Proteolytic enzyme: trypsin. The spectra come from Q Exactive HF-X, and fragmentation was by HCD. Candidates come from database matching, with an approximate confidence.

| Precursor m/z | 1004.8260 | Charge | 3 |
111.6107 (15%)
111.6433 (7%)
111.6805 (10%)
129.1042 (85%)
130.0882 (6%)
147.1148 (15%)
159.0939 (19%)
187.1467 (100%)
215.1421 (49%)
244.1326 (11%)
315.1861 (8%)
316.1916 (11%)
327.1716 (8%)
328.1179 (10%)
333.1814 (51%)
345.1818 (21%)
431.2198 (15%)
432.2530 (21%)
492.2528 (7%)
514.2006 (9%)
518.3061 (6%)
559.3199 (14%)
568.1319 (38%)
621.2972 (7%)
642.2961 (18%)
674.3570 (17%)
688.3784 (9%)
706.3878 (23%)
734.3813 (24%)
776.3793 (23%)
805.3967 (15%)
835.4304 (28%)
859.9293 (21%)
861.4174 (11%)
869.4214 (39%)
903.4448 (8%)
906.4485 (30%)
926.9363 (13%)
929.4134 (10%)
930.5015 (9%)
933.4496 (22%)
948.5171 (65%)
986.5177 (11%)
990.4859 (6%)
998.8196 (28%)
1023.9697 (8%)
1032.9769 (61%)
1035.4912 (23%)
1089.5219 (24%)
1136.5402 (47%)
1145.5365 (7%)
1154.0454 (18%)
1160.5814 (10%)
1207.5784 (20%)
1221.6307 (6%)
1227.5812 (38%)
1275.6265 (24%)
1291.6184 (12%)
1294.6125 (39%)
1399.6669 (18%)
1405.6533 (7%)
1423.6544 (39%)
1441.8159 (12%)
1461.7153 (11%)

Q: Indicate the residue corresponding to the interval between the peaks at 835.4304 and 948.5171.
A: The gap amounts to 113.0867; the matching residue is leucine or isoleucine (L/I) at residue mass 113.0841.

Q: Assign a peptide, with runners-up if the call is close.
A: TITDKFELPDDWKESATETMNQVGEK, probability 99%

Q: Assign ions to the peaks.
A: 129.1042 -> y1-H2O; 130.0882 -> y1-NH3; 147.1148 -> y1; 159.0939 -> imm. W; 187.1467 -> a2; 215.1421 -> b2; 244.1326 -> internal-DK; 315.1861 -> internal-WK; 316.1916 -> b3; 328.1179 -> internal-PDD; 333.1814 -> y3; 345.1818 -> b6-NH3++; 431.2198 -> b4; 432.2530 -> y4; 492.2528 -> internal-TDKF; 514.2006 -> internal-PDDW; 518.3061 -> internal-KFEL; 559.3199 -> b5; 642.2961 -> internal-PDDWK; 674.3570 -> y6; 688.3784 -> b6-H2O; 706.3878 -> b6; 776.3793 -> y14++; 805.3967 -> y7; 835.4304 -> b7; 859.9293 -> b14++; 869.4214 -> y15++; 903.4448 -> b15++; 906.4485 -> y8; 926.9363 -> y16++; 930.5015 -> b8-H2O; 933.4496 -> y24+++; 948.5171 -> b8; 998.8196 -> prec-H2O+++; 1023.9697 -> y18-H2O++; 1032.9769 -> y18++; 1035.4912 -> y9; 1089.5219 -> y19++; 1136.5402 -> y10; 1145.5365 -> y20-NH3++; 1154.0454 -> y20++; 1207.5784 -> y11; 1227.5812 -> y21++; 1275.6265 -> b11; 1291.6184 -> y22++; 1294.6125 -> y12; 1399.6669 -> y24++; 1405.6533 -> y13-H2O; 1423.6544 -> y13; 1461.7153 -> b12